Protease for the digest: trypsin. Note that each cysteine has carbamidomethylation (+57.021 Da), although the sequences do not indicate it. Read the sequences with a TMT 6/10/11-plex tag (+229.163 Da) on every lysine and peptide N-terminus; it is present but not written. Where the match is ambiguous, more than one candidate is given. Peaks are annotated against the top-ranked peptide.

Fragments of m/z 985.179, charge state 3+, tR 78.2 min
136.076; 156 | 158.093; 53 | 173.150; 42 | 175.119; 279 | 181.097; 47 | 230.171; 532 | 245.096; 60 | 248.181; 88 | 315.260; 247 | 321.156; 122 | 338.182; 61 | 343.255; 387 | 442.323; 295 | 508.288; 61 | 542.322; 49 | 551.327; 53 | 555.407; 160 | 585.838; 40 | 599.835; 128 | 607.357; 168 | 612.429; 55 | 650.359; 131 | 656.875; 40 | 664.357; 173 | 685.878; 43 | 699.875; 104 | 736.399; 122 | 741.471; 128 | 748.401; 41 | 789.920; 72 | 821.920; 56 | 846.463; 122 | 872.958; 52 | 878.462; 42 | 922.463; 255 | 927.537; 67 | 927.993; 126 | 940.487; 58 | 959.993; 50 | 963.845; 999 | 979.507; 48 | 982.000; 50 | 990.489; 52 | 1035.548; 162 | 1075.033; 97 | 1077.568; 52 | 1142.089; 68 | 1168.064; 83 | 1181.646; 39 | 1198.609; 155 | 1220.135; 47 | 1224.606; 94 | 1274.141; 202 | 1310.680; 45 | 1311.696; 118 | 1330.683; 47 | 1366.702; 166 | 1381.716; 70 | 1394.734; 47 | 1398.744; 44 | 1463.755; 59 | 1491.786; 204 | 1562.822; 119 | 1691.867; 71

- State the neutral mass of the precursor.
  Taking the proton mass 1.00728 off the m/z and then multiplying by 3 gives 2952.515 Da.

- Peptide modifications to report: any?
  Yes. Modification(s): oxidation on M13.

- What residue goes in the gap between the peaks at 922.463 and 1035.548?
  The spacing comes out at 113.085. That corresponds to leucine or isoleucine (L/I), residue mass 113.084.

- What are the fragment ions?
  963.85 (p-CH4SO^3), 230.17 (whole tag), 343.26 (b1), 442.32 (b2), 175.12 (y1), 922.46 (y8), 315.26 (a1), 1491.79 (y13-CH4SO), 664.36 (b10^2), 607.36 (y5), 1035.55 (y9), 555.41 (b3), 136.08 (immonium Y), 1198.61 (y10), 741.47 (b5), 599.84 (b9^2), 321.16 (y2-NH3), 736.40 (y6), 1562.82 (y14-CH4SO), 1311.70 (y11), 699.88 (b11^2), 1691.87 (y15-CH4SO), 1381.72 (b11-NH3), 927.54 (b7), 508.29 (y4), 338.18 (y2), 245.10 (int. PM[Oxidation]), 821.92 (b13^2), 612.43 (b4), 158.09 (y1-NH3), 959.99 (b15^2), 542.32 (b8^2), 979.51 (p-NH3^3), 1394.73 (y12-CH4SO), 1310.68 (b10-NH3), 1398.74 (b11), 878.46 (b14^2), 748.40 (b12^2), 1181.65 (b9-NH3)

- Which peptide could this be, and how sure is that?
  IVIGEGERDEAPM[Oxidation]LYIGEEVGIYR
How sure: near certain, 99%

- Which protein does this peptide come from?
  D-fructose 1,6-bisphosphatase class 2/sedoheptulose 1,7-bisphosphatase (Synpcc7942_0505, Q31QY2), residues 53 to 76.

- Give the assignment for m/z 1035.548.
  That's y9 at m/z 1035.548, in other words the last 9 residues (IGEEVGIYR), charge 1+.

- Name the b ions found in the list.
  b1, b2, b3, b4, b5, b7, b8, b9, b10, b11, b12, b13, b14 and b15.

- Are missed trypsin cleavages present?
  Missed after R8; count 1.